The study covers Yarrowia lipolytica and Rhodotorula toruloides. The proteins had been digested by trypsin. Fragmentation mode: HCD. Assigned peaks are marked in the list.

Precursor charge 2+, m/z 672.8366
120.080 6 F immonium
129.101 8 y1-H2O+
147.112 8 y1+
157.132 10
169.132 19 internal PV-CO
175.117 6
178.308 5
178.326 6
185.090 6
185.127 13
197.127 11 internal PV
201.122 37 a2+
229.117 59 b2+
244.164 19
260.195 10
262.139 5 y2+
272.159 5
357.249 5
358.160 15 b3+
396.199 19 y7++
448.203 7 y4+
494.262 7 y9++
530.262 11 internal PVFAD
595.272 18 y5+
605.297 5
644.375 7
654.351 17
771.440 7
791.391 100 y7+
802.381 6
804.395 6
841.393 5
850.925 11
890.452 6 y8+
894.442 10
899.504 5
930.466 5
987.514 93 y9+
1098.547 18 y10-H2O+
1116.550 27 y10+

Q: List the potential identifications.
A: VEEPVPVFADDK (prob. 99%)

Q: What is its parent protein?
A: BY PROTMAP: gi|342320803|gb|EGU12742.1| Proteophosphoglycan ppg4 [Rhodotorula glutinis ATCC 204091] (FGENESH: predicted gene_17.33, A0A0K3CNY4, Rhodotorula toruloides), residues 7 to 18.

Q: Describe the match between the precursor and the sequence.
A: Calculation gives m/z 672.8377, hence an error of -1.7 ppm.

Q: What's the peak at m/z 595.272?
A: m/z 595.272 is assigned as y5+, that is, the last 5 residues (FADDK), charge 1+.